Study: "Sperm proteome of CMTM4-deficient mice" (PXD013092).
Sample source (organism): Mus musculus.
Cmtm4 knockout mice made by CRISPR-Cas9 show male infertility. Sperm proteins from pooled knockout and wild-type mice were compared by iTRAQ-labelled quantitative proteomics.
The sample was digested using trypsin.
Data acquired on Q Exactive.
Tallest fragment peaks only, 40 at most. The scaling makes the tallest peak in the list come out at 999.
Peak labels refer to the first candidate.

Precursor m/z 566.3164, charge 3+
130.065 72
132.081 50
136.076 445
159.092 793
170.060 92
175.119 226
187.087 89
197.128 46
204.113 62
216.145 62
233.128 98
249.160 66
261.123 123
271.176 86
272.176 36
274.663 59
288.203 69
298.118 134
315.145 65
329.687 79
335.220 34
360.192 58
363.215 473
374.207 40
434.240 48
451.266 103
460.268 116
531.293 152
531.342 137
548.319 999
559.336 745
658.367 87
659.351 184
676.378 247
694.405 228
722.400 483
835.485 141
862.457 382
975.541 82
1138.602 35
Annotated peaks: 136.076 -> immonium Y; 159.092 -> immonium W; 175.119 -> y1; 197.128 -> internal PV; 216.145 -> b1; 233.128 -> internal PY-28; 261.123 -> internal PY; 271.176 -> y2-17; 274.663 -> y4^2; 288.203 -> y2; 315.145 -> internal WQ; 335.220 -> a2; 360.192 -> internal PVY; 363.215 -> b2; 374.207 -> internal PYL; 434.240 -> y3-17; 451.266 -> y3; 460.268 -> b3; 531.293 -> y4-17; 531.342 -> a4; 548.319 -> y4; 559.336 -> b4; 659.351 -> y5-17; 676.378 -> y5; 694.405 -> a5; 722.400 -> b5; 835.485 -> b6; 862.457 -> y6; 975.541 -> y7; 1138.602 -> y8
Hits:
1) [iTRAQ4plex]-AFPVYLWQPYLR (99%)
Modifications: an iTRAQ 4-plex tag on the N-terminus
Theoretical neutral mass: 1695.9259 Da
Precursor error: +0.9 ppm
Explained intensity: 90%
Backbone bonds with an ion: 11 of 11
Stretches of unproven order: none